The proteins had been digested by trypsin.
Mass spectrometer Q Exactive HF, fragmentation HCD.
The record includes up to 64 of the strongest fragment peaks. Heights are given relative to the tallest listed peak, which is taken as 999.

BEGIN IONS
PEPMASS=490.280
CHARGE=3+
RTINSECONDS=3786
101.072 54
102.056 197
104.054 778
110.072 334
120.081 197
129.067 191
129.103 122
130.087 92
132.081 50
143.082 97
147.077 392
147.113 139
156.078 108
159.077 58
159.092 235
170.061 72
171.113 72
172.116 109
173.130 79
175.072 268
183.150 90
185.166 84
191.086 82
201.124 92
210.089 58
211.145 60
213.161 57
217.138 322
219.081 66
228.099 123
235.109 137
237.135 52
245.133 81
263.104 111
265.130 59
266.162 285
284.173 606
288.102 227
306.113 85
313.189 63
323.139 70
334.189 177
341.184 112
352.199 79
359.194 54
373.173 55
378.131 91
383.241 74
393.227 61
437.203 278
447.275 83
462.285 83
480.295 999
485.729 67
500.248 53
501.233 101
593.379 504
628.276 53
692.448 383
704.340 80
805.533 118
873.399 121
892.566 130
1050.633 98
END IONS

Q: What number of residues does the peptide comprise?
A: Residue count: 14.

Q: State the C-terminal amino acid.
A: It is lysine (K).

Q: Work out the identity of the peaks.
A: y1 +K 147.11, y2 +H 284.17, y3 +V 383.24, y4 +P 480.30, y5 +L 593.38, y6 +V 692.45, y7 +L 805.53, y8 +S 892.57, y10 +GT 1050.63, b2 +SS 175.07, b3 +M 306.11, y1-18 129.10, y1-17 130.09, y2-18 266.16, y4-18 462.29, b3-18 288.10, a2 147.08, GT internal 159.08, LG internal 171.11, SL-28 internal 173.13, LP-28 internal 183.15, LV-28 internal 185.17, SM-28 internal 191.09, SL internal 201.12, LP internal 211.15, LV internal 213.16, ML-28 internal 217.14, SM internal 219.08, VH internal 237.14, ML internal 245.13, PVH internal 334.19, LGTS internal 359.19, LPVH internal 447.28, M immonium 104.05, H immonium 110.07

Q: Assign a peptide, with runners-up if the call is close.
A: SSMLGTSLVLPVHK (secure)

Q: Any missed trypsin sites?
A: Zero.

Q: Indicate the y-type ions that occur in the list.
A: y1, y2, y3, y4, y5, y6, y7, y8 and y10.

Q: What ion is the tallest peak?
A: m/z 480.295 corresponds to y4, i.e. the last 4 residues (PVHK), charge 1+.

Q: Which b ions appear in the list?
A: b2 and b3.